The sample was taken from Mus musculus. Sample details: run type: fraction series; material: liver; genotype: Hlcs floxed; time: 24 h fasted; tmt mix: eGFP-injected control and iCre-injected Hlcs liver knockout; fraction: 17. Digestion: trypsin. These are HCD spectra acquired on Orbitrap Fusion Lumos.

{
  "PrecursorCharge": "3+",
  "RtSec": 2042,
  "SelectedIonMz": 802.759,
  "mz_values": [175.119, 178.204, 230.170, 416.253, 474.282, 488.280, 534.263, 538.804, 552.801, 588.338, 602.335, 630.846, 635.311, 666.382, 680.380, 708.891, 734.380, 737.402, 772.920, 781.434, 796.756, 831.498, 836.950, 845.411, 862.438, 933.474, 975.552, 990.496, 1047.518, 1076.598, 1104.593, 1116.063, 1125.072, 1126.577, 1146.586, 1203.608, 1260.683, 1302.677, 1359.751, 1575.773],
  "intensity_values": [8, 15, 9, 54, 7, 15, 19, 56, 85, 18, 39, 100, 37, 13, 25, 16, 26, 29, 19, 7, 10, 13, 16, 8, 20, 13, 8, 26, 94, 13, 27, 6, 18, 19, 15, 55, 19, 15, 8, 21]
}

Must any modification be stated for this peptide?
Yes. The peptide carries the following: a TMT 6/10/11-plex tag on the N-terminus and a TMT 6/10/11-plex tag on K1.

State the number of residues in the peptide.
Its length is 20 residues.

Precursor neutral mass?
2405.255 Da. Working: subtract the proton mass 1.00728 from the m/z, then multiply by 3.

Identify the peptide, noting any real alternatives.
[+229.1629]-K[+229.1629]EDGSEVGVGGAQVTGSNTR 99%

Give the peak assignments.
* 175.119 = y1
* 230.170 = tag ion
* 416.253 = b3^2
* 488.280 = b5^2
* 534.263 = y5
* 552.801 = b6^2
* 602.335 = b7^2
* 630.846 = b8^2
* 635.311 = y6
* 680.380 = b9^2
* 708.891 = b10^2
* 734.380 = y7
* 737.402 = b11^2
* 772.920 = b12^2
* 796.756 = precursor-18^3
* 831.498 = b3
* 836.950 = b13^2
* 845.411 = y8-17
* 862.438 = y8
* 933.474 = y9
* 975.552 = b5
* 990.496 = y10
* 1047.518 = y11
* 1076.598 = a6
* 1104.593 = b6
* 1146.586 = y12
* 1203.608 = y13
* 1260.683 = b8
* 1302.677 = y14
* 1359.751 = b9
* 1575.773 = y17